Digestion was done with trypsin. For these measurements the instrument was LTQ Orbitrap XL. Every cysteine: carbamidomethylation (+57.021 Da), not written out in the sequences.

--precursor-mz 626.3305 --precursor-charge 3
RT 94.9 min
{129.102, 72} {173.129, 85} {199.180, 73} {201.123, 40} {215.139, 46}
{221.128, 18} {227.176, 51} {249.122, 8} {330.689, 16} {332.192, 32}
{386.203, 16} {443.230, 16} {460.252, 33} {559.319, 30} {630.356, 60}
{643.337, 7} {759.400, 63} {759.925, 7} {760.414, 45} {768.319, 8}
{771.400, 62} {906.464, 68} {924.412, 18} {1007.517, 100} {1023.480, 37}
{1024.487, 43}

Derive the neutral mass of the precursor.
It comes to 1875.970 Da, via (m/z − 1.00728) × 3.

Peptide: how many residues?
Residues: 17.

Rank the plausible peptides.
1. SLKEGQQVTFEAVQGQK [99%]

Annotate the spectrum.
  129.102 y1-H2O
  173.129 a2
  201.123 b2
  221.128 internal TF-CO
  249.122 internal TF
  332.192 y3
  386.203 b7++
  460.252 y4
  559.319 y5
  630.356 y6
  643.337 b6
  759.400 y7
  771.400 b7
  906.464 y8
  1007.517 y9